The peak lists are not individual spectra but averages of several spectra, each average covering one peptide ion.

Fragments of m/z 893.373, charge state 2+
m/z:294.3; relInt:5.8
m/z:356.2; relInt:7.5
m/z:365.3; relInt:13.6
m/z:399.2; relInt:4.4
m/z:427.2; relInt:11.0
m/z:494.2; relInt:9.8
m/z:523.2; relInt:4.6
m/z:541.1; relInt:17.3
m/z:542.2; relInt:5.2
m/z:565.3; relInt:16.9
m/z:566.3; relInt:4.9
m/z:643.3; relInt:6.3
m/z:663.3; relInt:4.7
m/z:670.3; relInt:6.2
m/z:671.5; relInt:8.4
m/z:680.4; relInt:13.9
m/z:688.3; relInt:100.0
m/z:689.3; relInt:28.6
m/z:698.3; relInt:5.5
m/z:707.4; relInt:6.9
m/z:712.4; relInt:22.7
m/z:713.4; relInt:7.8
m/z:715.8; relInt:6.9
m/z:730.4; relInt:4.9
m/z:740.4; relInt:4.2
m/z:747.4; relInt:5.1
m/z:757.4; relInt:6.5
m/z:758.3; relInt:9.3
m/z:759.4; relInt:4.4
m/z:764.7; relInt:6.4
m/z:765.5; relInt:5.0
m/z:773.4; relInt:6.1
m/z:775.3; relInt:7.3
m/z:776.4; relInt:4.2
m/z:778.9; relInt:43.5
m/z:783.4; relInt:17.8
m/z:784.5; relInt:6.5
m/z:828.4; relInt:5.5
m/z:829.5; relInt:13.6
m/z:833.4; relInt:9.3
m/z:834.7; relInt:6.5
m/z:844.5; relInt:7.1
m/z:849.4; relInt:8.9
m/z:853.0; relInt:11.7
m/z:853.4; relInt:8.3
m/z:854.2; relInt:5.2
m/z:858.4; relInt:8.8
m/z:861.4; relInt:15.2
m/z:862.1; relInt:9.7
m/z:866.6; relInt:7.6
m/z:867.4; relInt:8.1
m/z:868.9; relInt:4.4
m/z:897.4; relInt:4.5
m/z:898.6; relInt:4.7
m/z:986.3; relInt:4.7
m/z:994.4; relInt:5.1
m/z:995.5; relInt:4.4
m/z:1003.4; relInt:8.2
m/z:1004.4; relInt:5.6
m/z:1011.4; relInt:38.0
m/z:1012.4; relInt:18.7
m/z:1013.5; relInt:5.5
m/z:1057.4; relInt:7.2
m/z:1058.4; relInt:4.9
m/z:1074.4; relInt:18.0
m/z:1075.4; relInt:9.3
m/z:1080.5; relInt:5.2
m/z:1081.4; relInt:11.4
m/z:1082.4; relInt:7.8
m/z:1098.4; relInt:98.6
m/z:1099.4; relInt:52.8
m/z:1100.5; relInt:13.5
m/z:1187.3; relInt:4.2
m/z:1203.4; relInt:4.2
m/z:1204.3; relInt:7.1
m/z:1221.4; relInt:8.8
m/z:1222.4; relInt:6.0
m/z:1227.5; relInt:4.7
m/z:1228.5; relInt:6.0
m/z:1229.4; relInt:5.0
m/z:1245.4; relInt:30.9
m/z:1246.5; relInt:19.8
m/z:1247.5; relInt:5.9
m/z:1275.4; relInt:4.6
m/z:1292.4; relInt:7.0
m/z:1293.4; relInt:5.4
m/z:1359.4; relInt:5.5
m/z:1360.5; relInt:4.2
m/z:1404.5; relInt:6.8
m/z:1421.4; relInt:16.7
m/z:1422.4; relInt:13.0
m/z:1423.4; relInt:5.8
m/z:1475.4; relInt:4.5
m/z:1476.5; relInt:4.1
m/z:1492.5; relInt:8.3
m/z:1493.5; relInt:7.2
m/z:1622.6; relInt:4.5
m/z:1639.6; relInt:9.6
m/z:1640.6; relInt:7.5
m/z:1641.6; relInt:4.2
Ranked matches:
#1 Q[Gln->pyro-Glu]EDANFSNNAM[Oxidation]AEAFK (prob. 0.99)
Chemical formula: C75H108N20O29S | Intensity explained: 75% | Bond coverage: 14 of 15 | From protein: Small ribosomal subunit protein bS1 (rpsA, P0AG67) | Location: 537-552 | Order not fixed by the main ion series: Q1-E2
Ion assignments:
294.3  y2
356.2  b3
365.3  y3
399.2  a4
427.2  b4
494.2  y4
523.2  b5-H2O
541.1  b5
542.2  b5 M+1
565.3  y5
566.3  y5 M+1
670.3  b6-H2O
671.5  y12-H2O^2 or b6-NH3
680.4  y12^2
688.3  b6
689.3  b6 M+1
712.4  y6
713.4  y6 M+1
747.4  a7
757.4  b7-H2O
758.3  b7-NH3
759.4  b7-NH3 M+1
773.4  y14^2
775.3  b7
776.4  b7 M+1
783.4  y7
784.5  y7 M+1
861.4  a8
897.4  y8
986.3  b9-NH3
994.4  y9-NH3
1003.4  b9
1004.4  b9 M+1
1011.4  y9
1012.4  y9 M+1
1057.4  b10-NH3
1058.4  b10-NH3 M+1
1074.4  b10
1075.4  b10 M+1
1080.5  y10-H2O
1081.4  y10-NH3
1082.4  y10-NH3 M+1
1098.4  y10
1099.4  y10 M+1
1203.4  b11-H2O
1221.4  b11
1222.4  b11 M+1
1227.5  y11-H2O
1228.5  y11-NH3
1229.4  y11-NH3 M+1
1245.4  y11
1246.5  y11 M+1
1275.4  b12-NH3
1292.4  b12
1293.4  b12 M+1
1404.5  b13-NH3
1421.4  b13
1422.4  b13 M+1
1492.5  b14
1493.5  b14 M+1
1622.6  b15-NH3
1639.6  b15
1640.6  b15 M+1

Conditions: Taxon: Escherichia coli. Fragmentation technique: CID. Expect fragment mass errors of up to 0.5 m/z.